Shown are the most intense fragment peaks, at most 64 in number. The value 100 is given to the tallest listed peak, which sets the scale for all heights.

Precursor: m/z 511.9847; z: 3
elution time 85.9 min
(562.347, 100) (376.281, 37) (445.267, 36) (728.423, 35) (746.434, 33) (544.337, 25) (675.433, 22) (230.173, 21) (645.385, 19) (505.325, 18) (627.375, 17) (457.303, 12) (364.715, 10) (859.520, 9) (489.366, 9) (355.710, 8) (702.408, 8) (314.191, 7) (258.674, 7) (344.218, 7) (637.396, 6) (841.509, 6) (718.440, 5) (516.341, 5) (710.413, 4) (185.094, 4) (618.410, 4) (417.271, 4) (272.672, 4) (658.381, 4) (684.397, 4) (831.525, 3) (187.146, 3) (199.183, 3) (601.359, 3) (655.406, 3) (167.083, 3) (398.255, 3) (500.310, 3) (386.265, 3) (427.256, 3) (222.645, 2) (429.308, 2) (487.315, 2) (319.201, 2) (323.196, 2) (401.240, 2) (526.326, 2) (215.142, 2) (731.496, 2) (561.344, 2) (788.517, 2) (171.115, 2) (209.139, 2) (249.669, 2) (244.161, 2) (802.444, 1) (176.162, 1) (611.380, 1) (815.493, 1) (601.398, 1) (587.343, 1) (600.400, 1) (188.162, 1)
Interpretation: [+229.1629]-NTVTTLIGEK[+229.1629]
Est. probability: 99%
Monoisotopic mass: 1532.9180 Da
Mass error: +9.3 ppm
Share of listed intensity explained: 75%
Bonds covered: 9 of 9
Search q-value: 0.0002
Protein: Precorrin-2 C20-methyltransferase (Dhaf_1297, B8G235)
Organism: Desulfitobacterium hafniense
Precursor neutral mass: 1532.932 Da
Residues whose order the peaks leave open: none
Labelled peaks: internal-IG (171.12), internal-TL-CO (187.15), internal-TL (215.14), cleaved tag (230.17), y2-H2O++ (244.16), y3-H2O++ (272.67), b1 (344.22), y1 (376.28), a2 (417.27), b2-H2O (427.26), b2 (445.27), y2-H2O (487.32), y2 (505.33), a3 (516.34), b3-H2O (526.33), b3 (544.34), y3 (562.35), b4-H2O (627.38), b4 (645.39), y4 (675.43), a5 (718.44), b5-H2O (728.42), b5 (746.43), y5 (788.52), a6 (831.53), b6-H2O (841.51), b6 (859.52)

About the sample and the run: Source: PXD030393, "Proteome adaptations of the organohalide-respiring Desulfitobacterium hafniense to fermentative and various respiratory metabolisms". Source species: Desulfitobacterium hafniense DCB-2. The sample: strain: DCB-2; material: cells; extract: OFF-Gel peptide fraction; fraction: 07. Digest: trypsin. Fragment spectra were generated by HCD and measured on Orbitrap Fusion Lumos.